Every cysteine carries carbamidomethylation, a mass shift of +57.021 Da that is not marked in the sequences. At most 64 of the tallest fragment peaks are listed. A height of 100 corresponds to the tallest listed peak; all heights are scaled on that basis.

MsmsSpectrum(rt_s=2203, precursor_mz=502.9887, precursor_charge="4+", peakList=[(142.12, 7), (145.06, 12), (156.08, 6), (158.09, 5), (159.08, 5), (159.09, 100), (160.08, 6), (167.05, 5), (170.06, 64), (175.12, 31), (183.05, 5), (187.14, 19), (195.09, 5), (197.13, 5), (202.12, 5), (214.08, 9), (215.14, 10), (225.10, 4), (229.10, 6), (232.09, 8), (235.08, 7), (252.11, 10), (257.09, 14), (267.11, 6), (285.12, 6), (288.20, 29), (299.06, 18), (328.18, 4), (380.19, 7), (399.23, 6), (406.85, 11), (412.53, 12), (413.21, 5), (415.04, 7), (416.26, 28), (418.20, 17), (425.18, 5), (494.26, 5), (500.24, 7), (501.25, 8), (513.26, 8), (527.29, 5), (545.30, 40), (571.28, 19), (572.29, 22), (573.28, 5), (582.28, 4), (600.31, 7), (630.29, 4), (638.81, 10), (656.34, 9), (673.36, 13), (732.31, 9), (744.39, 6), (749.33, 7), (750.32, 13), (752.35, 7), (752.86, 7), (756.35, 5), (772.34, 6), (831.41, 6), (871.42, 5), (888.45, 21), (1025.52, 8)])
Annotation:
159.09,immonium W
545.30,y4
175.12,y1
288.20,y2
416.26,y3
888.45,y8
673.36,y5
145.06,int SG
252.11,int NH
638.81,y11^2
214.08,int SGS-18
656.34,y5-17
1025.52,y9
513.26,y9^2
232.09,int SGS
752.86,y13-17^2+i
752.35,y13-17^2
399.23,y3-17
158.09,y1-17
195.09,int HG
159.08,int SA
573.28,y10-17^2
871.42,y8-17
527.29,y4-18
630.29,y11-17^2
328.18,y5-18^2
First choice: WSGSASR(cit)NHHGSAQEQLR
Reliability: moderate
Alternatives: WSGSASRN(deam)HHGSAQEQLR - very weak
Positional isomers that this scan does not fully resolve.
Source protein: Filaggrin (FLG, P20930)
Precursor neutral mass: 2007.926 Da

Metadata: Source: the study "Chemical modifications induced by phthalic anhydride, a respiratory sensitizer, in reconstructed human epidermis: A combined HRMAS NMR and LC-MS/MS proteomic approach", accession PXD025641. Taxonomy: Homo sapiens. Sample details: material: reconstructed human epidermis; treatment: phthalic anhydride (13C). Peptides were produced with trypsin as the protease. MS instrument: Q Exactive HF.